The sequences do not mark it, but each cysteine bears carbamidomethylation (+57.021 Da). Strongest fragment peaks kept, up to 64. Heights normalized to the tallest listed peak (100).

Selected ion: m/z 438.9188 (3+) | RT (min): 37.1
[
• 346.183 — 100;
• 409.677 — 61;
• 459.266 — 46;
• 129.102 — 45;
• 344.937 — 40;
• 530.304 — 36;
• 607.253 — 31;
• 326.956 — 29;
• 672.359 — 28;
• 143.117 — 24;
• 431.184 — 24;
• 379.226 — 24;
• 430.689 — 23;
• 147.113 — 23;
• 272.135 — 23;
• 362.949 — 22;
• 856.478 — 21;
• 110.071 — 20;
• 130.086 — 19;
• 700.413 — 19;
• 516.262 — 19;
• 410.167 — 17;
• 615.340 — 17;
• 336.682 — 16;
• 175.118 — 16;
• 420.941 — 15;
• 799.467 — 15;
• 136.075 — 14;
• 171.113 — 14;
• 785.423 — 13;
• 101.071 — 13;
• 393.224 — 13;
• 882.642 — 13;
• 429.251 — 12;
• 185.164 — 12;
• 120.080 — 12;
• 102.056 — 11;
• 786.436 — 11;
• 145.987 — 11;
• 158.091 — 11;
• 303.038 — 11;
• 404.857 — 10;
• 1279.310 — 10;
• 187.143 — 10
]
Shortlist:
1) GAIHHVGLAIGGGR, 0.99
Calculated mass: 1313.7317 Da
Error: +2.2 ppm
Explained intensity: 46%
Bond coverage: 7 of 13
Protein match: Cell wall endopeptidase (BATR1942_04180, A0ABN3Z7I6)
Position in protein: 249-262
Organism: Bacillus atrophaeus
Neutral mass: 1313.735 Da
Order not shown by the fragments: G1-H5
Peaks accounted for:
mz,ion
175.118,y(1)
346.183,y(4)
459.266,y(5)
530.304,y(6)
700.413,y(8)
799.467,y(9)
516.262,b(5)
615.340,b(6)
672.359,b(7)
336.682,b(7)^2+
393.224,b(8)^2+
856.478,b(9)
158.091,y(1)-17
272.135,y(3)-17
101.071,a(2)
143.117,internal GL-28
171.113,internal GL
110.071,imm H

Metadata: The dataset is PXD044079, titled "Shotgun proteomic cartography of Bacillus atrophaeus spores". The sample comes from Bacillus atrophaeus ATCC 9372. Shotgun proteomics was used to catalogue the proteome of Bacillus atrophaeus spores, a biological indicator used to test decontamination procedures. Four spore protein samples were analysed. The sample: strain: ATCC 9372; material: spores; extract: SDS-PAGE single band, trypsin digest. Protease used: trypsin. Tandem mass spectra were obtained on Q Exactive HF.